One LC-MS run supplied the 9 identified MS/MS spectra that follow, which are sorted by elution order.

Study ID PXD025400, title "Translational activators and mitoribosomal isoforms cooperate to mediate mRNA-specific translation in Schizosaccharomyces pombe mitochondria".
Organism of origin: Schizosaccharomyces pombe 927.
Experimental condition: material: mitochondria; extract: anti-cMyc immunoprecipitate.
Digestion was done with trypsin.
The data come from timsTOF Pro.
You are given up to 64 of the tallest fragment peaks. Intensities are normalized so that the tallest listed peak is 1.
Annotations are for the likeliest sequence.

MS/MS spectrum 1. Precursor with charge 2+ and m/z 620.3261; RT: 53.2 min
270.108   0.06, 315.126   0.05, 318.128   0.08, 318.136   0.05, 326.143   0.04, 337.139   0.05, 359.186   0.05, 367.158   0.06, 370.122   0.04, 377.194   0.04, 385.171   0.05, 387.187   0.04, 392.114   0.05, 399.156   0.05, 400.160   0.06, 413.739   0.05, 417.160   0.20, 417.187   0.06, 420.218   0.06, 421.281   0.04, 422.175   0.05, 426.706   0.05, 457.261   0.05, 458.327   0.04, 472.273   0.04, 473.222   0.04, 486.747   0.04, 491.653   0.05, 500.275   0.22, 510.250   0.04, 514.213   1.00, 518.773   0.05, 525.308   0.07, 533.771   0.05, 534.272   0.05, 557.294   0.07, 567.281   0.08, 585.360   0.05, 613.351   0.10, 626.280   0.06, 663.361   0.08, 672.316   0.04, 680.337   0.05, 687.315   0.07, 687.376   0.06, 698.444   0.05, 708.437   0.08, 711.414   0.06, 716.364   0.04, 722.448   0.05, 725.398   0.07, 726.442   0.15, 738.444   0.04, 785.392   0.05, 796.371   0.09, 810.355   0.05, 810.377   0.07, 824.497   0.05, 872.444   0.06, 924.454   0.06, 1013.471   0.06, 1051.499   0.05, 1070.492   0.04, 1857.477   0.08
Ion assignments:
| m/z | ion |
|---|---|
| 417.160 | y4 |
| 514.213 | y5 +P |
| 1013.471 | y9 |
| 613.351 | b5 |
| 726.442 | b6 +I |
| 399.156 | y4-H2O |
| 708.437 | b6-H2O |
| 585.360 | a5 |
| 698.444 | a6 |
| 270.108 | internal PGD |
| 367.158 | internal PPGD |
| 387.187 | internal KEE |
Candidates:
* ILKEEIPPGDE (90%)

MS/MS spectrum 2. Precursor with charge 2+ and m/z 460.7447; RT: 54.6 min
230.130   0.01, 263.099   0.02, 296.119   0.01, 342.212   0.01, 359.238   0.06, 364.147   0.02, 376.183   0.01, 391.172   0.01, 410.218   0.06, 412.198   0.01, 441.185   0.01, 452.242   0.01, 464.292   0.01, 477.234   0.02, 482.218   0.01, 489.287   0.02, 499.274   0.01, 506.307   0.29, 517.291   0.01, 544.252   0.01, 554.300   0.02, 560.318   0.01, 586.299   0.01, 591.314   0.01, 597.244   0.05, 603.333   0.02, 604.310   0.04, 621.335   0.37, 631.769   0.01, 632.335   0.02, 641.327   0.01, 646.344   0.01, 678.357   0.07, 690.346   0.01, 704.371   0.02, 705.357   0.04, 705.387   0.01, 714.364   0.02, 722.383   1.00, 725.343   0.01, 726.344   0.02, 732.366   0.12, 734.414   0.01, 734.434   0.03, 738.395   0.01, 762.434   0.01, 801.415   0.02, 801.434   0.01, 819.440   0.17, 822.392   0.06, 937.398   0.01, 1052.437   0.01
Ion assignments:
| m/z | ion |
|---|---|
| 359.238 | y3 +LAR |
| 506.307 | y4 +F |
| 621.335 | y5 +D |
| 722.383 | y6 +T |
| 819.440 | y7 +P |
| 410.218 | y7++ |
| 342.212 | y3-NH3 |
| 489.287 | y4-NH3 |
| 603.333 | y5-H2O |
| 604.310 | y5-NH3 |
| 704.371 | y6-H2O |
| 705.357 | y6-NH3 |
| 801.434 | y7-H2O |
| 364.147 | internal TDF |
| 477.234 | internal TDFL |
Candidates:
* TPTDFLAR (99%)

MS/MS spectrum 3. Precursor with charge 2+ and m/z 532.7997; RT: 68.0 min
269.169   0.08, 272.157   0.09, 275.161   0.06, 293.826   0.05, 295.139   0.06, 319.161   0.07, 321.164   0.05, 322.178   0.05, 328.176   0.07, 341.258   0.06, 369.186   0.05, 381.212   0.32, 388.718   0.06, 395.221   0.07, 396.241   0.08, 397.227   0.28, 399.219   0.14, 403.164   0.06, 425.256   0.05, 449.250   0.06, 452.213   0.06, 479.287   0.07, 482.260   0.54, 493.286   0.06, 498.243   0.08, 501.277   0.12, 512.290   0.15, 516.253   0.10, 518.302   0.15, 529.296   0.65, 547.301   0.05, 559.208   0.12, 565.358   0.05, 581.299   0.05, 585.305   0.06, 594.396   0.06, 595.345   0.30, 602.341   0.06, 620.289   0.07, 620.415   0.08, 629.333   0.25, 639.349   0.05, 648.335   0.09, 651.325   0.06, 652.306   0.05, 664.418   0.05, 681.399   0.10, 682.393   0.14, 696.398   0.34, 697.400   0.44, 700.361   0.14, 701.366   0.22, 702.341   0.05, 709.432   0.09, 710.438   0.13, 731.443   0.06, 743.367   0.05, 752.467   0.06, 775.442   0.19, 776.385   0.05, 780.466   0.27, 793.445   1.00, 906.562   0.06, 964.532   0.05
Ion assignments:
| m/z | ion |
|---|---|
| 482.260 | y4 |
| 595.345 | y5 +I |
| 696.398 | y6 +T |
| 793.445 | y7 +P |
| 397.227 | y7++ |
| 775.442 | y7-H2O |
Candidates:
* SALPTISFTK (90%)

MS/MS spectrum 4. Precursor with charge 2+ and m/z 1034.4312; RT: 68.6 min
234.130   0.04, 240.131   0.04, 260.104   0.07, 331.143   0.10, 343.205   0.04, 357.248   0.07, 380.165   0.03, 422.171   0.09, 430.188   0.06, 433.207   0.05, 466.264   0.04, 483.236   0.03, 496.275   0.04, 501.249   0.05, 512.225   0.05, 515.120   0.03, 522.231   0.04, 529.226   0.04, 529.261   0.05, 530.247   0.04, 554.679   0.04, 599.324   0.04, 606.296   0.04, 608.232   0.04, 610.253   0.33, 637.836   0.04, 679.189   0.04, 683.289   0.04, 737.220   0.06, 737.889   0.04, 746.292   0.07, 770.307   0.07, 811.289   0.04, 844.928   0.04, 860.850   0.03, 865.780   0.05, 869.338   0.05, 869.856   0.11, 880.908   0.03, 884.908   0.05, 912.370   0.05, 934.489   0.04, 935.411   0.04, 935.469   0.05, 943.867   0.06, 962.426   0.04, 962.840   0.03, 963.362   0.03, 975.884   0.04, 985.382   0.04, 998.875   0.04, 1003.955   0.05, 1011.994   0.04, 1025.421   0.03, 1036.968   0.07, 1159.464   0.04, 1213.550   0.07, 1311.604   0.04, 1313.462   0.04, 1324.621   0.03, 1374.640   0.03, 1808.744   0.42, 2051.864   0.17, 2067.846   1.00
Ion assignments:
| m/z | ion |
|---|---|
| 422.171 | y3 +DC(cam)K |
| 610.253 | y5 +ST |
| 770.307 | y12++ |
| 1808.744 | y15 +APT |
| 260.104 | b2 +VC(cam) |
| 331.143 | b3 +A |
| 860.850 | y14-NH3++ |
| 975.884 | y16-H2O++ |
| 1025.421 | precursor-H2O++ |
| 2067.846 | precursor |
Candidates:
* VC(cam)APTPEDEC(cam)WLSTDC(cam)K (90%)

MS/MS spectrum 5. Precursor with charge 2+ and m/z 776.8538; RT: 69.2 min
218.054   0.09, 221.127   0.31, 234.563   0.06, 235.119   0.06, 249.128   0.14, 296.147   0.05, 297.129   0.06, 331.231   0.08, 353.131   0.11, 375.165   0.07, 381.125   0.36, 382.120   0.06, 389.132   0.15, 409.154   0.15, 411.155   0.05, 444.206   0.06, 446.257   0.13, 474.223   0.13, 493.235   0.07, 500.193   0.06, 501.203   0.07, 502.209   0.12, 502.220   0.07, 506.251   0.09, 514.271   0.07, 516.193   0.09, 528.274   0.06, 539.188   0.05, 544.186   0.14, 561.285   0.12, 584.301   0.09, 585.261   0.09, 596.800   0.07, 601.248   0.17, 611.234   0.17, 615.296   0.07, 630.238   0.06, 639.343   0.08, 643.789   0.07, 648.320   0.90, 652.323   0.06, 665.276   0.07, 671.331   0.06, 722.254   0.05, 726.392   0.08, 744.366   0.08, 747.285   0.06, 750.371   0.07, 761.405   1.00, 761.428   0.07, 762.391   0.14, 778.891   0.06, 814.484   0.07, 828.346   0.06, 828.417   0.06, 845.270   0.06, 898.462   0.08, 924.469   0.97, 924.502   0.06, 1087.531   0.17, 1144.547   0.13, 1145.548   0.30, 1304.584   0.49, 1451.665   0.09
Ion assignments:
| m/z | ion |
|---|---|
| 331.231 | y3 +AIK |
| 446.257 | y4 +D |
| 561.285 | y5 +D |
| 648.320 | y6 +S |
| 761.405 | y7 +I |
| 924.469 | y8 +Y |
| 1087.531 | y9 +Y |
| 1144.547 | y10 +G |
| 1304.584 | y11 +C(cam) |
| 1451.665 | y12 +F |
| 249.128 | b2 +TF |
| 409.154 | b3 +C(cam) |
| 744.366 | y7-NH3 |
| 643.789 | y11-H2O++ |
| 611.234 | b5-H2O |
| 221.127 | a2 |
| 381.125 | internal C(cam)GY |
| 389.132 | internal SDDA |
| 544.186 | internal C(cam)GYY |
Candidates:
* TFC(cam)GYYISDDAIK (99%)

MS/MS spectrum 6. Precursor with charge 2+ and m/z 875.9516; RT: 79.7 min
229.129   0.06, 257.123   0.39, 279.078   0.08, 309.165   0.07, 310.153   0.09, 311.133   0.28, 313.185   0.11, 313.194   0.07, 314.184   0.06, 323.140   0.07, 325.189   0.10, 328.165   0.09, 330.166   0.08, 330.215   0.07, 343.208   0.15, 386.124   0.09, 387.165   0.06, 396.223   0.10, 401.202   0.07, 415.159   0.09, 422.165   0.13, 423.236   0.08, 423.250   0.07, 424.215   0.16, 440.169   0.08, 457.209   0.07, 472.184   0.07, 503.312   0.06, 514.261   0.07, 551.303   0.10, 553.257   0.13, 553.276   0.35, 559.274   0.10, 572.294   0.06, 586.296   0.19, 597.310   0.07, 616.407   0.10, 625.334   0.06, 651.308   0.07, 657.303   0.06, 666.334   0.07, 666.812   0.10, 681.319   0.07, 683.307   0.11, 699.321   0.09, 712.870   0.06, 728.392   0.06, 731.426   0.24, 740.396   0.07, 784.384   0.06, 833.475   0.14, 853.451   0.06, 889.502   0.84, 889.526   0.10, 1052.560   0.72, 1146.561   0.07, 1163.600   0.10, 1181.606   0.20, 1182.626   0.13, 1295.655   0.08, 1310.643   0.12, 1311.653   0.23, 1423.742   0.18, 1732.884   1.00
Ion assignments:
| m/z | ion |
|---|---|
| 503.312 | y5 |
| 616.407 | y6 +L |
| 731.426 | y7 +D |
| 889.502 | y9 +GT |
| 1052.560 | y10 +Y |
| 1181.606 | y11 +E |
| 1310.643 | y12 +E |
| 1423.742 | y13 +L |
| 257.123 | b3 +QGA |
| 328.165 | b4 +A |
| 699.321 | b7 +LEE |
| 1163.600 | y11-H2O |
| 310.153 | b4-H2O |
| 311.133 | b4-NH3 |
| 423.236 | b5-H2O |
| 424.215 | b5-NH3 |
| 553.257 | b6-NH3 |
| 681.319 | b7-H2O |
| 229.129 | a3 |
| 313.185 | internal GAAL |
| 330.166 | internal TDL |
| 401.202 | internal DLTA |
Candidates:
* QGAALEEYGTDLTALAK (99%)

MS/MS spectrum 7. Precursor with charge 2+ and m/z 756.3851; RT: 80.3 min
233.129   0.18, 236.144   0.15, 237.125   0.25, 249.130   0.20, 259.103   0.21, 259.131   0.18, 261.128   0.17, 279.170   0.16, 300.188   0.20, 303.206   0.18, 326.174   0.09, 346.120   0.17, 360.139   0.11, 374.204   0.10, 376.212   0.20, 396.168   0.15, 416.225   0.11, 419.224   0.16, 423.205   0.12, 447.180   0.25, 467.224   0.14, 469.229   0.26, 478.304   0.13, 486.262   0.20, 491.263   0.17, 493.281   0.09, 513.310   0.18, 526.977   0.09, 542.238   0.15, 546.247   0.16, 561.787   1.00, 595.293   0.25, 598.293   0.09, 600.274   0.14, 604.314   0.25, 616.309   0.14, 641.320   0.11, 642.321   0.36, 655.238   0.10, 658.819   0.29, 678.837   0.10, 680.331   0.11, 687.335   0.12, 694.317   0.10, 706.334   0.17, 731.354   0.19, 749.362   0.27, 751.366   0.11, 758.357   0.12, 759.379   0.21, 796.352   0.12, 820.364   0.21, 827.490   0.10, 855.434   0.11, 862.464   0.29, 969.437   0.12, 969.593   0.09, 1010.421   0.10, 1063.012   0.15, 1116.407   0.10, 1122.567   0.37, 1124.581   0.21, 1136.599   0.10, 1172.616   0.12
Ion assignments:
| m/z | ion |
|---|---|
| 303.206 | y3 +VGK |
| 749.362 | y7 |
| 862.464 | y8 +L |
| 1122.567 | y10 +PY |
| 561.787 | y10++ |
| 731.354 | y7-H2O |
| 259.103 | b2-H2O |
| 374.204 | internal LPY |
Candidates:
* EFLPYLTTEDVGK (90%)

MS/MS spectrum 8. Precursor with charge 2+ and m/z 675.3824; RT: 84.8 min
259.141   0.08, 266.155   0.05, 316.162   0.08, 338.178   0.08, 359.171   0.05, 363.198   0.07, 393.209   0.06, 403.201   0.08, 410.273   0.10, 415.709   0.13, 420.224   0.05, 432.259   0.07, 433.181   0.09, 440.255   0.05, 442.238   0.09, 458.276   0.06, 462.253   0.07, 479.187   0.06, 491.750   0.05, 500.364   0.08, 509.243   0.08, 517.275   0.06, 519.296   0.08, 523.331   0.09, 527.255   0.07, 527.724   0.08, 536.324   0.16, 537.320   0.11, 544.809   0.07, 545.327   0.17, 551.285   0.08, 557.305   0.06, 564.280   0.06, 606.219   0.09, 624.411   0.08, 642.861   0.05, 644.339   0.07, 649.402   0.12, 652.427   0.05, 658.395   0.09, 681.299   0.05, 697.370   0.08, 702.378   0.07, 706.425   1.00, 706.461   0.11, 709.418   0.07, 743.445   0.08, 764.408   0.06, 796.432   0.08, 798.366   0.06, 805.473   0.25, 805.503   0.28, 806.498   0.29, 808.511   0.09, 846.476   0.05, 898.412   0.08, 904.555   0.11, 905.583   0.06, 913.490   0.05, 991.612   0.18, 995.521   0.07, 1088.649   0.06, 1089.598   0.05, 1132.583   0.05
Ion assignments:
| m/z | ion |
|---|---|
| 338.178 | y2 +YR |
| 536.324 | y4 +VV |
| 649.402 | y5 +I |
| 706.425 | y6 +G |
| 805.503 | y7 +V |
| 904.555 | y8 +V |
| 991.612 | y9 +S |
| 1088.649 | y10 +P |
| 359.171 | b4 |
| 644.339 | b7 +SVV |
| 420.224 | y3-NH3 |
| 519.296 | y4-NH3 |
| 527.255 | b6-H2O |
| 796.432 | b9-H2O |
Candidates:
* GFGPSVVGIVVYR (99%)

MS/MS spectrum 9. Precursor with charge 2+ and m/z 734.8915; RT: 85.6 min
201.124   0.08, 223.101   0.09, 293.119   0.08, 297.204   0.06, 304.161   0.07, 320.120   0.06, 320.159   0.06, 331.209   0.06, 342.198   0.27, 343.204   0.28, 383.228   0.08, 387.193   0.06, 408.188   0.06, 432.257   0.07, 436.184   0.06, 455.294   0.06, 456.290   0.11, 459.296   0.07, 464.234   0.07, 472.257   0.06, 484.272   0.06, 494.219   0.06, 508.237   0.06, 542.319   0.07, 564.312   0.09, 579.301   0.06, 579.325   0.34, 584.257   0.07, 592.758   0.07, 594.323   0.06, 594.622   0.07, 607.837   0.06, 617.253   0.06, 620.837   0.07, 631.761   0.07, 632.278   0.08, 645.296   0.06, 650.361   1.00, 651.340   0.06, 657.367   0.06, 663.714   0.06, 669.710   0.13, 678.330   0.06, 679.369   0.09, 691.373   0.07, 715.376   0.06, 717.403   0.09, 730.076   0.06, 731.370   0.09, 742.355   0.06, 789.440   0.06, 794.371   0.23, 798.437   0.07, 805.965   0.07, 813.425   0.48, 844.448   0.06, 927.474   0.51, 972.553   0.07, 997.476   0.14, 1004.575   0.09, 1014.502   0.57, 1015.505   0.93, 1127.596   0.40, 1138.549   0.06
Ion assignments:
| m/z | ion |
|---|---|
| 331.209 | y3 +GVR |
| 432.257 | y4 +T |
| 579.325 | y5 +F |
| 650.361 | y6 +A |
| 813.425 | y7 +Y |
| 927.474 | y8 +N |
| 464.234 | y8++ |
| 1014.502 | y9 +S |
| 1127.596 | y10 +L |
| 620.837 | y11++ +L |
| 342.198 | b3 +DIL |
| 455.294 | b4 +L |
| 542.319 | b5 +S |
| 997.476 | y9-NH3 |
| 201.124 | a2 |
| 320.159 | internal AFT |
| 436.184 | internal SNYA |
Candidates:
* DILLSNYAFTGVR (99%)